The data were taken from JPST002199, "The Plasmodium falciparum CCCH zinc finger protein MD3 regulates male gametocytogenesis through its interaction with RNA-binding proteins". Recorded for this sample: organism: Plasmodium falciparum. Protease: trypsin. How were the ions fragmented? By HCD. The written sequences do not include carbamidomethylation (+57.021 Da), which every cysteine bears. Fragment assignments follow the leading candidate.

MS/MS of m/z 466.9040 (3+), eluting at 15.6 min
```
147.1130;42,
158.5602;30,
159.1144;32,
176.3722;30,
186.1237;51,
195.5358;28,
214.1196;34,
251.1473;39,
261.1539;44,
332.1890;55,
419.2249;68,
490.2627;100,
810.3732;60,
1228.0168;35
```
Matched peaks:
m/z 147.1130: y1
m/z 261.1539: y2
m/z 332.1890: y3
m/z 419.2249: y4
m/z 490.2627: y5
m/z 214.1196: b2
m/z 810.3732: b8
m/z 186.1237: a2
Sequence: NVIHGSDSVASANK
Confidence: high
Modified residues: none
Formula: C57H95N19O22
Monoisotopic mass: 1397.6899 Da
Share of listed intensity explained: 70%
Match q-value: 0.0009
Neutral mass: 1397.690 Da